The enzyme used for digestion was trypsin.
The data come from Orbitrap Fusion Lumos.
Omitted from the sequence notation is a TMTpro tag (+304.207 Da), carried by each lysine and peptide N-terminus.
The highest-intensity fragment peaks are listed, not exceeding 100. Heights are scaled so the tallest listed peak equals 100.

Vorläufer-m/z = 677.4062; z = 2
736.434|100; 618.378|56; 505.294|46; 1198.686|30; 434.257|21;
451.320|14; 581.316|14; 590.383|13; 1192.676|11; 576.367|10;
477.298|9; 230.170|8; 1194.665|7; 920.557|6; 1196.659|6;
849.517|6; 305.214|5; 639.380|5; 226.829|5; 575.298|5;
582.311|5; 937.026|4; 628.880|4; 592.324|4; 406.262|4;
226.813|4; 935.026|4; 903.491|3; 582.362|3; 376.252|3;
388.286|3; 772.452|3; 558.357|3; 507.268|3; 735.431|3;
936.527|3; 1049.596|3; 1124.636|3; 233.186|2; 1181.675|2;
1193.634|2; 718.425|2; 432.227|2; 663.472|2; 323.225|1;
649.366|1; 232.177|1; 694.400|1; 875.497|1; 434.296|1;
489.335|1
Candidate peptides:
  EAIPGMK, probability 99%
PTMs: only the fixed ones | Elemental formula: C48[13C]14H106N10[15N]4O16S | Explained intensity: 65% | Backbone bonds with an ion: 6 of 6
Explained peaks: {"451.320": "y1+", "582.362": "y2+", "639.380": "y3+", "736.434": "y4+", "849.517": "y5+", "920.557": "y6+", "434.257": "b1+", "505.294": "b2+", "618.378": "b3+", "772.452": "b5+", "903.491": "b6+", "434.296": "y1-NH3+", "718.425": "y4-H2O+", "406.262": "a1+", "477.298": "a2+", "590.383": "a3+", "875.497": "a6+", "305.214": "cleaved tag"}